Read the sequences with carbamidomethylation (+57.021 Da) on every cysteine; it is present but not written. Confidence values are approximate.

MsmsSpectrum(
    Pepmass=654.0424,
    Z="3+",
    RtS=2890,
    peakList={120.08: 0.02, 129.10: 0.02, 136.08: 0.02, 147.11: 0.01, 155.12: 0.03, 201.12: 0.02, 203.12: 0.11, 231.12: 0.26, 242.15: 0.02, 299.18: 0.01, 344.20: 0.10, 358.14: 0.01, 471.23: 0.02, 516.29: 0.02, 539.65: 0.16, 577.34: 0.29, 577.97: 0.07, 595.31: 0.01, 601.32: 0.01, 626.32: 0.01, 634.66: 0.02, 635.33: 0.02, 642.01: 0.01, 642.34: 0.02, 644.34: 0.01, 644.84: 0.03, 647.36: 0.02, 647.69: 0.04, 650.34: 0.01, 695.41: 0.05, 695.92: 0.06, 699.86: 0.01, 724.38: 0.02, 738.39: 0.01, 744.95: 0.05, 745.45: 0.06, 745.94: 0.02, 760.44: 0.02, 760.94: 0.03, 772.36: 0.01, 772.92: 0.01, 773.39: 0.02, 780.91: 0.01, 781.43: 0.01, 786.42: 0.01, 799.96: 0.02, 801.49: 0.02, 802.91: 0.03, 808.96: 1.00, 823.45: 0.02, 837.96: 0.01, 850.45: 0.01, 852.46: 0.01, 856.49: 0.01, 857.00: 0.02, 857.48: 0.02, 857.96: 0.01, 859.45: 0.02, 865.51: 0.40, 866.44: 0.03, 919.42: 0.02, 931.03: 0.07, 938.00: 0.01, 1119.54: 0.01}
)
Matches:
  VMLPEASLLVTTRLTTSK (prob. 90%)
PTMs: none
Precursor mass error: -1.1 ppm
Matched intensity: 73%
Cleavages seen: 6 of 17
Measured neutral mass: 1959.105 Da
Residues the ladder does not order: A6-S17
Ion assignments: {"y_1-H2O": 129.10, "y_1": 147.11, "SL internal": 201.12, "a_2": 203.12, "b_2": 231.12, "b_3": 344.20, "MLPE internal": 471.23, "y_15+++": 539.65, "y_16+++": 577.34, "y_13++": 695.92, "y_14++": 760.44, "y_14++ 13C": 760.94, "y_15-H2O++": 799.96, "y_15++": 808.96, "y_16-H2O++": 856.49, "y_16-NH3++": 857.00, "y_16++": 865.51, "y_17++": 931.03}

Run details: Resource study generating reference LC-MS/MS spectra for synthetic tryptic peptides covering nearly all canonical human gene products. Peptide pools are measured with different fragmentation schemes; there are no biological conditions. Sample details: run type: standard. Ion dissociation was performed by HCD. The sample consists of synthetic peptides.